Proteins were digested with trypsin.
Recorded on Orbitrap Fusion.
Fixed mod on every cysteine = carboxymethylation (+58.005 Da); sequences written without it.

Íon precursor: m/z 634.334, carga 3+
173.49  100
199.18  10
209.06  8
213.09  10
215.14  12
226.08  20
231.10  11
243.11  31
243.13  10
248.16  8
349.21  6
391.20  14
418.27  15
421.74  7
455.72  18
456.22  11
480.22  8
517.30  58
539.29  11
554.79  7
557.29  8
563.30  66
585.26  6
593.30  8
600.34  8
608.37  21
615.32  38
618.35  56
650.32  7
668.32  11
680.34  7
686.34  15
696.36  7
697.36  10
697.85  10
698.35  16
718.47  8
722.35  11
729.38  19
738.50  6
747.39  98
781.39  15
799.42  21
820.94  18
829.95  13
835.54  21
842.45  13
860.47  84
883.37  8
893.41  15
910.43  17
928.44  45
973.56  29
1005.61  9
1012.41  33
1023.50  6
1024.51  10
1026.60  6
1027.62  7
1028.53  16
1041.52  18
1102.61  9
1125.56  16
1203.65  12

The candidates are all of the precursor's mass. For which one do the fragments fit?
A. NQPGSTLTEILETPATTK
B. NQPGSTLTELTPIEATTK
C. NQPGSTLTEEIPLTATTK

(A)
The b and y ion matches total 15 for A, 12 for B and 10 for C.

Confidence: 0.99
Identified fragments: 248.16 = y2, 349.21 = y3, 517.30 = y5, 618.35 = y6, 747.39 = y7, 860.47 = y8, 973.56 = y9, 1102.61 = y10, 1203.65 = y11, 829.95 = y16²⁺, 243.11 = b2, 585.26 = b6, 698.35 = b7, 928.44 = b9, 1041.52 = b10, 600.34 = y6-H2O, 729.38 = y7-H2O, 421.74 = y8-H2O²⁺, 820.94 = y16-H2O²⁺, 226.08 = b2-NH3, 680.34 = b7-H2O, 781.39 = b8-H2O, 910.43 = b9-H2O, 1023.50 = b10-H2O, 213.09 = internal TE-H2O, 215.14 = internal TL, 231.10 = internal TE, 243.13 = internal EI, 557.29 = internal PGSTLT